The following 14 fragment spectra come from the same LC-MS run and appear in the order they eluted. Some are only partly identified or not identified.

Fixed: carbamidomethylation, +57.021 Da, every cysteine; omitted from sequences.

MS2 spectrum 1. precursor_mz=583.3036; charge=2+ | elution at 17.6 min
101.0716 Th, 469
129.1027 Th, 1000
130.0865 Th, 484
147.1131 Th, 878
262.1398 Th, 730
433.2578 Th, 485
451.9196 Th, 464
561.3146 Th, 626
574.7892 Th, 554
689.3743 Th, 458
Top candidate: RYIQQSQDK [0.99]
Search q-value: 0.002
Measured neutral mass: 1164.593 Da
Residues the ladder does not order: R1-I3, S6-Q7
Marked peaks: 147.1131 = y1 | 262.1398 = y2 | 433.2578 = b3 | 561.3146 = b4 | 689.3743 = b5 | 129.1027 = y1-H2O | 130.0865 = y1-NH3 | 574.7892 = p-NH3(2+) | 101.0716 = immonium Q

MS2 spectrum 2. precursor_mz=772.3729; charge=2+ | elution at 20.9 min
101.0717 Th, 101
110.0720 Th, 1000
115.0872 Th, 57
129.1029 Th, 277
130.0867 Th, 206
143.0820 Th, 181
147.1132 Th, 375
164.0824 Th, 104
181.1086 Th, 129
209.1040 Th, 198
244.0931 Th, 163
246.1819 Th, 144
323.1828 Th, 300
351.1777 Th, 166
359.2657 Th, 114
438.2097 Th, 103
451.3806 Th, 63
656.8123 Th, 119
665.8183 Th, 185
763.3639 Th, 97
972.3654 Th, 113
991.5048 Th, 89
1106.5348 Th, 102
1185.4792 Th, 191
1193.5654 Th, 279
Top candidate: AAAHSDSSSQQDLVK [0.99]
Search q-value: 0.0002
Measured neutral mass: 1542.731 Da
Residues the ladder does not order: S7-D12
Marked peaks: 147.1132 = y1 | 246.1819 = y2 | 359.2657 = y3 | 991.5048 = y9 | 1106.5348 = y10 | 1193.5654 = y11 | 665.8183 = y12(2+) | 143.0820 = b2 | 351.1777 = b4 | 438.2097 = b5 | 1185.4792 = b12 | 129.1029 = y1-H2O | 130.0867 = y1-NH3 | 656.8123 = y12-H2O(2+) | 115.0872 = a2 | 323.1828 = a4 | 763.3639 = p-H2O(2+) | 181.1086 = AH-CO internal | 209.1040 = AH internal | 244.0931 = QD internal | 101.0717 = immonium Q | 110.0720 = immonium H

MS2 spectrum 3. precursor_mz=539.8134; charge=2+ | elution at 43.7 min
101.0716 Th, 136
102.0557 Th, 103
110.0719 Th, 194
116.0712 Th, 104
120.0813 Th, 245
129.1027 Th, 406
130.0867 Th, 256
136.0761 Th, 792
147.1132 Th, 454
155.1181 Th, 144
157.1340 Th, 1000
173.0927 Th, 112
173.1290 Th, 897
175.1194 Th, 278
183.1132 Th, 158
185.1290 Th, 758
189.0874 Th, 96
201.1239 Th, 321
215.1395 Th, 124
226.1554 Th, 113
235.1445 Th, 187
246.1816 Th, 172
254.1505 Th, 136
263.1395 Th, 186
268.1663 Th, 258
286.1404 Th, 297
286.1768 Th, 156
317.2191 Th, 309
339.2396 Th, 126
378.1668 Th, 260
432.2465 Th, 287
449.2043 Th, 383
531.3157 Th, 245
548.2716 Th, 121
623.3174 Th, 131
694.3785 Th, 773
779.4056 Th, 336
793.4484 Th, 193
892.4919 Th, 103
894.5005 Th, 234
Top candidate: not identified
Measured neutral mass: 1077.612 Da

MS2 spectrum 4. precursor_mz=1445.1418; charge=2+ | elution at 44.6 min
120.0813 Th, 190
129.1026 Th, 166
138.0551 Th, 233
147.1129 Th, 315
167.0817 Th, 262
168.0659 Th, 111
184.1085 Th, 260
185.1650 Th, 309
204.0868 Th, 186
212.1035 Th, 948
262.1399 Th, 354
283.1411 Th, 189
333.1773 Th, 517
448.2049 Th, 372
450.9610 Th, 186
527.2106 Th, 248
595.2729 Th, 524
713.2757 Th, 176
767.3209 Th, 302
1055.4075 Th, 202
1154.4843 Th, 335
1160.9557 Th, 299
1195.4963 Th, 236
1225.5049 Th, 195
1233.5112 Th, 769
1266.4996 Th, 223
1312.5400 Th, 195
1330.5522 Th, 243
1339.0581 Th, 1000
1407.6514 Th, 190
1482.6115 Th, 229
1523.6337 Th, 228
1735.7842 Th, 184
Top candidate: LVPNPGQEDADRDGVGDVCQGDFDADK [0.90]
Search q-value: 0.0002
Measured neutral mass: 2888.269 Da
Residues the ladder does not order: L1-V2, P3-N4, P5-D13, G14-D17, C19-Q20, G21-D22
Marked peaks: 147.1129 = y1 | 262.1399 = y2 | 333.1773 = y3 | 448.2049 = y4 | 595.2729 = y5 | 767.3209 = y7 | 1055.4075 = y9 | 1154.4843 = y10 | 1482.6115 = y14 | 1233.5112 = y23(2+) | 1339.0581 = y25(2+) | 1407.6514 = b13 | 1735.7842 = b17 | 129.1026 = y1-H2O | 1330.5522 = y25-NH3(2+) | 185.1650 = a2 | 184.1085 = PN-CO internal | 212.1035 = PN internal | 283.1411 = PGQ internal | 527.2106 = PGQED internal | 120.0813 = immonium F

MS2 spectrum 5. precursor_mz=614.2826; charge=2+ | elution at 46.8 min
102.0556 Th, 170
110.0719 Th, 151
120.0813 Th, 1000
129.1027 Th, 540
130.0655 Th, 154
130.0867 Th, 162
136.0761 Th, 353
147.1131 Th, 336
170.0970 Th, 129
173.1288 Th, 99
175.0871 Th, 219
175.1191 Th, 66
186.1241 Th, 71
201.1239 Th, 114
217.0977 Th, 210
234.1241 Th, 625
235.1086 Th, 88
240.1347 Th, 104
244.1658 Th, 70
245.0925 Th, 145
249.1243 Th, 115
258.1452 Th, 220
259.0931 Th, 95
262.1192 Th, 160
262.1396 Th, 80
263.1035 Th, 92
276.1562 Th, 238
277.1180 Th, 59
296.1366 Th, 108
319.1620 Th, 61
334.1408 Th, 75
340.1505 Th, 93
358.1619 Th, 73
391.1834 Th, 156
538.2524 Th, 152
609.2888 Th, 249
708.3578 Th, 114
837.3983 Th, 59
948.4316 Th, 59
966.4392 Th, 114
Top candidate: NFEEVAFDEK [0.99]
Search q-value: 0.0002
Measured neutral mass: 1226.551 Da
Residues the ladder does not order: N1-F2
Marked peaks: 147.1131 = y1 | 276.1562 = y2 | 391.1834 = y3 | 538.2524 = y4 | 609.2888 = y5 | 708.3578 = y6 | 837.3983 = y7 | 966.4392 = y8 | 262.1192 = b2 | 129.1027 = y1-H2O | 130.0867 = y1-NH3 | 258.1452 = y2-H2O | 948.4316 = y8-H2O | 245.0925 = b2-NH3 | 234.1241 = a2 | 235.1086 = FD-CO internal | 249.1243 = FE-CO internal | 259.0931 = EE internal | 263.1035 = FD internal | 277.1180 = FE internal | 334.1408 = AFD internal | 340.1505 = EEV-H2O internal | 358.1619 = EEV internal | 102.0556 = immonium E | 120.0813 = immonium F

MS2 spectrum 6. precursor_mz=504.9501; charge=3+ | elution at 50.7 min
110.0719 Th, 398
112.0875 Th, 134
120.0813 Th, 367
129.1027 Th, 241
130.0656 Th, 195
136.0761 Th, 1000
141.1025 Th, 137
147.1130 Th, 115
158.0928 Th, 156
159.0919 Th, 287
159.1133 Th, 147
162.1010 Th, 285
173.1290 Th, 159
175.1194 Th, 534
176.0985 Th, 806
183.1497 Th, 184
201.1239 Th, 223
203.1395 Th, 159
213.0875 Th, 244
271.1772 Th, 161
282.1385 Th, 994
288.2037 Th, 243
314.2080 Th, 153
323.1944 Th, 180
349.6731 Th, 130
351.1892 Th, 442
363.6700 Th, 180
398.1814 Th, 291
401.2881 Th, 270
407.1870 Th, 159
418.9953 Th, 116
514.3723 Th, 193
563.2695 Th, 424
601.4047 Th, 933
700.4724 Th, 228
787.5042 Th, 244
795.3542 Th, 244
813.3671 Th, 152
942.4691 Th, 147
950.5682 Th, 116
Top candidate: unassigned
Measured neutral mass: 1511.828 Da

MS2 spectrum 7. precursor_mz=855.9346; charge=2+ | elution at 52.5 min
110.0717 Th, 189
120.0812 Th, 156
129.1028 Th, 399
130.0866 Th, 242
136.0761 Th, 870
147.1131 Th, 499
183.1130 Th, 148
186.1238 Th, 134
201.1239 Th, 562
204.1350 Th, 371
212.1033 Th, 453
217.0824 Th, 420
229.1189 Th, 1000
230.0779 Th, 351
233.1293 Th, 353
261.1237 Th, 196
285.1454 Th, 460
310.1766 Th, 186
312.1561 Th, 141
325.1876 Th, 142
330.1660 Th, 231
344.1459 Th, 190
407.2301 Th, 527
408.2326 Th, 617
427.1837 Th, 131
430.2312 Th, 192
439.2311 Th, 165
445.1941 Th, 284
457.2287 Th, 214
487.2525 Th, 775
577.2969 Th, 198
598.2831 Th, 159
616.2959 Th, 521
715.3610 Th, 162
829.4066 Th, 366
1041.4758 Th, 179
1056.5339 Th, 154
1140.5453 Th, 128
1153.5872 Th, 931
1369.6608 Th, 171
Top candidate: LDIDTPNINVEGPEGK [0.99]
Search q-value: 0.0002
Measured neutral mass: 1709.855 Da
Residues the ladder does not order: L1-D2, N7-I8, P13-E14
Marked peaks: 147.1131 = y1 | 204.1350 = y2 | 430.2312 = y4 | 487.2525 = y5 | 616.2959 = y6 | 715.3610 = y7 | 829.4066 = y8 | 1056.5339 = y10 | 1153.5872 = y11 | 577.2969 = y11(2+) | 1369.6608 = y13 | 229.1189 = b2 | 457.2287 = b4 | 129.1028 = y1-H2O | 130.0866 = y1-NH3 | 186.1238 = y2-H2O | 598.2831 = y6-H2O | 201.1239 = a2 | 212.1033 = PN internal | 217.0824 = DT internal | 312.1561 = IDT-H2O internal | 325.1876 = PNI internal | 330.1660 = IDT internal | 344.1459 = DID internal | 439.2311 = PNIN internal | 445.1941 = DIDT internal

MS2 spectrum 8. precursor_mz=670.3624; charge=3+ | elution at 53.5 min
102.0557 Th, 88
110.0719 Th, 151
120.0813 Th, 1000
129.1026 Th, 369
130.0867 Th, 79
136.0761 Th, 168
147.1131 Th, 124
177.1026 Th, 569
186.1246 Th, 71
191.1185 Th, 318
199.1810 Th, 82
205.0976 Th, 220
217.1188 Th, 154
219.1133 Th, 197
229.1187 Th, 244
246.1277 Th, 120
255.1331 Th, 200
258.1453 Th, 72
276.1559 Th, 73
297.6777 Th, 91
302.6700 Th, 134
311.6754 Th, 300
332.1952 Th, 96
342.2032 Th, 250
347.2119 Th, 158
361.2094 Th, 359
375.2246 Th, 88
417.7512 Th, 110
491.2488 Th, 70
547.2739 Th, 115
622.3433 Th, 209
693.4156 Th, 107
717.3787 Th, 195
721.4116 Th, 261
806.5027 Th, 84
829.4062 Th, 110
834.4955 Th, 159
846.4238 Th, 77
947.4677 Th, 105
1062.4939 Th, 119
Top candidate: RNHTLVLLDTEGLGDVEK [0.99]
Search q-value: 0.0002
Measured neutral mass: 2008.065 Da
Residues the ladder does not order: R1-T4, G12-L13, G14-D15
Marked peaks: 147.1131 = y1 | 276.1559 = y2 | 375.2246 = y3 | 547.2739 = y5 | 717.3787 = y7 | 846.4238 = y8 | 947.4677 = y9 | 1062.4939 = y10 | 255.1331 = b4(2+) | 622.3433 = b5 | 311.6754 = b5(2+) | 721.4116 = b6 | 361.2094 = b6(2+) | 834.4955 = b7 | 417.7512 = b7(2+) | 129.1026 = y1-H2O | 130.0867 = y1-NH3 | 258.1453 = y2-H2O | 491.2488 = b4-H2O | 246.1277 = b4-H2O(2+) | 302.6700 = b5-H2O(2+) | 693.4156 = a6 | 806.5027 = a7 | 229.1187 = LD internal | 342.2032 = LLD internal | 102.0557 = immonium E | 110.0719 = immonium H

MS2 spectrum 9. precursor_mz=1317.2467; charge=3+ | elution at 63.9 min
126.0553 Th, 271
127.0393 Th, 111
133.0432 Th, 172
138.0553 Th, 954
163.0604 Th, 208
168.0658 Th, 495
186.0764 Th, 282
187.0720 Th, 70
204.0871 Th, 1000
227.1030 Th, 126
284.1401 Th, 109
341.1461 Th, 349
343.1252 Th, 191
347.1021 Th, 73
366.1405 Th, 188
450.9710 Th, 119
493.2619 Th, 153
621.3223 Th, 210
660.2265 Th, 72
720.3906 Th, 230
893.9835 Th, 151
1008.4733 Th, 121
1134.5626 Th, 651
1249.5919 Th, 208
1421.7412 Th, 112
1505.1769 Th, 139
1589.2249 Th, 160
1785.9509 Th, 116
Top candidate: ADCSPENPAPGDERGLDATEAGEDFVDPWMVQTSSAK [0.60]
Measured neutral mass: 3948.718 Da
Marked peaks: 493.2619 = y5 | 621.3223 = y6 | 720.3906 = y7 | 1134.5626 = y10 | 1249.5919 = y11 | 187.0720 = b2 | 347.1021 = b3 | 660.2265 = b6 | 341.1461 = PEN internal | 133.0432 = immonium C(cam)

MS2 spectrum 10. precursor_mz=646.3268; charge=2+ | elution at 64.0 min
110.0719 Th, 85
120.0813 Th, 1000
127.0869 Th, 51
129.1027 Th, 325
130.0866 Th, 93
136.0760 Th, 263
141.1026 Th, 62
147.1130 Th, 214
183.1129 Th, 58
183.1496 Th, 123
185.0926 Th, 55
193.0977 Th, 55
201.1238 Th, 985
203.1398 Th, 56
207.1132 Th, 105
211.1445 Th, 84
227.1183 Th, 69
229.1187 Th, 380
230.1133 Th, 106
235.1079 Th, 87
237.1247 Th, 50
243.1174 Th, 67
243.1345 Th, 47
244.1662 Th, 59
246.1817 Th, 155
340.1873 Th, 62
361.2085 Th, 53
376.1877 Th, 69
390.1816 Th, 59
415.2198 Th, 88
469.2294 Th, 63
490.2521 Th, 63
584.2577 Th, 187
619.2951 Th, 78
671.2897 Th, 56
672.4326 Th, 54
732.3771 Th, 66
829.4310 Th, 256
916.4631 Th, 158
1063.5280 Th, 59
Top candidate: DLFSPLEEDVK [0.99]
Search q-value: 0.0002
Measured neutral mass: 1290.639 Da
Residues the ladder does not order: D1-L2
Marked peaks: 147.1130 = y1 | 246.1817 = y2 | 361.2085 = y3 | 490.2521 = y4 | 619.2951 = y5 | 732.3771 = y6 | 829.4310 = y7 | 415.2198 = y7(2+) | 916.4631 = y8 | 1063.5280 = y9 | 229.1187 = b2 | 376.1877 = b3 | 129.1027 = y1-H2O | 130.0866 = y1-NH3 | 201.1238 = a2 | 183.1496 = PL-CO internal | 185.0926 = SP internal | 207.1132 = FS-CO internal | 211.1445 = PL internal | 235.1079 = FS internal | 243.1345 = LE internal | 340.1873 = PLE internal | 469.2294 = PLEE internal | 584.2577 = PLEED internal | 120.0813 = immonium F

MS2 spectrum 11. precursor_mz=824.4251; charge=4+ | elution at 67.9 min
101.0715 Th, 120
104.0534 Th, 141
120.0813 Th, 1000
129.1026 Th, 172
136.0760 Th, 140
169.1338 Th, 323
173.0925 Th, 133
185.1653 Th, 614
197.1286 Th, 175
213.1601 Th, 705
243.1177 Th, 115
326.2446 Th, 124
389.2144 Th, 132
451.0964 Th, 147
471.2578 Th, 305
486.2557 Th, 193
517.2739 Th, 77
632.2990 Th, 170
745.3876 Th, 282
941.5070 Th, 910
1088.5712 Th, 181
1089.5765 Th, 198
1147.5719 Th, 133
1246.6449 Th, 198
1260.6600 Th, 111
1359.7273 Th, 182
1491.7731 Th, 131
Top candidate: IVIFTQGRDDTIMATGSEVTAFPVLDQNQK [0.90]
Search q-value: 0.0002
Measured neutral mass: 3293.671 Da
Residues the ladder does not order: I1-V2, F4-T11, M13-V19, T20-A21, P23-V24, N28-K30
Marked peaks: 389.2144 = y3 | 517.2739 = y4 | 632.2990 = y5 | 745.3876 = y6 | 941.5070 = y8 | 471.2578 = y8(2+) | 1088.5712 = y9 | 1260.6600 = y11 | 213.1601 = b2 | 326.2446 = b3 | 1246.6449 = b11 | 1359.7273 = b12 | 129.1026 = y1-H2O | 185.1653 = a2 | 169.1338 = PV-CO internal | 173.0925 = AT internal | 197.1286 = PV internal | 101.0715 = immonium Q | 104.0534 = immonium M | 120.0813 = immonium F | 1089.5765 = y9+i

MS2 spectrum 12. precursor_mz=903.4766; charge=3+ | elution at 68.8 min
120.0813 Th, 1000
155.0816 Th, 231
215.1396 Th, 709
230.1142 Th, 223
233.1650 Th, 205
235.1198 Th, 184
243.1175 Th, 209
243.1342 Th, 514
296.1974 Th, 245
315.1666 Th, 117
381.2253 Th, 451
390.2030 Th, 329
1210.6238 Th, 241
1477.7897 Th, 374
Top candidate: EIFISNITQANPGIVTCLENLPHK [0.60]
Measured neutral mass: 2707.408 Da
Marked peaks: 381.2253 = y3 | 1210.6238 = y10 | 1477.7897 = y13 | 243.1342 = b2 | 390.2030 = b3 | 215.1396 = a2 | 155.0816 = PG internal | 230.1142 = TQ internal | 235.1198 = PH internal | 315.1666 = ISN internal | 120.0813 = immonium F

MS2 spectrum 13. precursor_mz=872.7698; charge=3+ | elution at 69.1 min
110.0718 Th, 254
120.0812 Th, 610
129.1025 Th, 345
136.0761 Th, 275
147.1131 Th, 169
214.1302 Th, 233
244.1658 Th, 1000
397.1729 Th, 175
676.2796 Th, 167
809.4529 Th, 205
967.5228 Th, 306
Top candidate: ERIPEALTGPPSDFGLFLSDDDPK [0.60]
Measured neutral mass: 2615.288 Da
Marked peaks: 147.1131 = y1 | 244.1658 = y2 | 676.2796 = y6 | 809.4529 = b7 | 967.5228 = b9 | 129.1025 = y1-H2O | 397.1729 = PPSD internal | 120.0812 = immonium F

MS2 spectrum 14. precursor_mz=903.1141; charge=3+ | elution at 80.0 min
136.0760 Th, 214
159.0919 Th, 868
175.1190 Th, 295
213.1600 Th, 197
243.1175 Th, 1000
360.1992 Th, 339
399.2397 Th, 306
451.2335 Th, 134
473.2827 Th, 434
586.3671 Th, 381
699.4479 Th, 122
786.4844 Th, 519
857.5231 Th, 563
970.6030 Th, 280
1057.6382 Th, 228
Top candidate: VLWLGDCDVSNSGCSSLASLLLANR [0.90]
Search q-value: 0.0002
Measured neutral mass: 2706.320 Da
Residues the ladder does not order: V1-L2, L4-S15, A23-N24
Marked peaks: 175.1190 = y1 | 360.1992 = y3 | 473.2827 = y4 | 586.3671 = y5 | 699.4479 = y6 | 786.4844 = y7 | 857.5231 = y8 | 970.6030 = y9 | 1057.6382 = y10 | 213.1600 = b2 | 399.2397 = b3 | 159.0919 = immonium W

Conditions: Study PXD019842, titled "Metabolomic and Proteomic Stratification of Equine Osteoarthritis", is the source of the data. The origin of the sample is Equus caballus. Sample details: material: synovial fluid; extract: ProteoMiner depleted. Proteolytic enzyme: trypsin. The instrument used was Q Exactive.